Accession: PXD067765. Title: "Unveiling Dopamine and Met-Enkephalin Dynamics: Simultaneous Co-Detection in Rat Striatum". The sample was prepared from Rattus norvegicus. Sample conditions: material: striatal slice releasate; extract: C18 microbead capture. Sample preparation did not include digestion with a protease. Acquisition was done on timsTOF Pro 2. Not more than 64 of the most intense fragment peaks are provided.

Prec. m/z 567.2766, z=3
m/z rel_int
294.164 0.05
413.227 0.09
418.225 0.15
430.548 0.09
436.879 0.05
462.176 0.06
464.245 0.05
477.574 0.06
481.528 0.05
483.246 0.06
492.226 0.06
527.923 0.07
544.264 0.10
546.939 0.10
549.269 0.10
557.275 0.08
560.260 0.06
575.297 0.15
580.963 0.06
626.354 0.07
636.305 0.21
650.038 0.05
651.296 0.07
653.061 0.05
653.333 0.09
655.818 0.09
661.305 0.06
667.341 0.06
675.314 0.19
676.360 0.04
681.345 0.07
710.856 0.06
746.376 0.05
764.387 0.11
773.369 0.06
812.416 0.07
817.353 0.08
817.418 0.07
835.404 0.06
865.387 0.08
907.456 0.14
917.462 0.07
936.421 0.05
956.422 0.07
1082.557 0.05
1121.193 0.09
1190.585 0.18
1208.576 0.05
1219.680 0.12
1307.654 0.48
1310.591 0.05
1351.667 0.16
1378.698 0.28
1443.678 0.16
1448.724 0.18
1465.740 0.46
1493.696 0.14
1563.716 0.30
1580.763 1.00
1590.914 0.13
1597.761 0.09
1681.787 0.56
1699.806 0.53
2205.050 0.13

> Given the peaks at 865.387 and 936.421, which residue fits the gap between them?
It works out to 71.034, which fits alanine (A) (residue mass 71.037).

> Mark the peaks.
y9 (865.387), y10 +A (936.421), y13 +GSK (1208.576), b6 (549.269), b7 +S (636.305), b8 +K (764.387), b9²⁺ +A (418.225), b12²⁺ +AKD (575.297), b14 +AS (1307.654), b15 +A (1378.698), b16 +S (1465.740), b17 +D (1580.763), y5-H2O (462.176), y13-H2O (1190.585), y17-NH3²⁺ (773.369), b8-H2O (746.376), b9-H2O (817.418), b15-NH3²⁺ (681.345), b16-NH3 (1448.724), b17-NH3 (1563.716), precursor (1699.806)

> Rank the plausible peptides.
  HGPVTGSKAAKDASASDT | 0.99

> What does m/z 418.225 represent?
The peak at m/z 418.225 is b9²⁺: the first 9 residues (HGPVTGSKA), charge 2+.

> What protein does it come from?
Pleckstrin and Sec7 domain containing 2 (Psd2, A0ABK0L6K1), residues 816 to 833.

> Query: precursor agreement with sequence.
Since the calculated m/z is 567.2797, the error works out to -5.5 ppm.

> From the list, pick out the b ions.
b6, b7, b8, b9, b12, b14, b15, b16 and b17.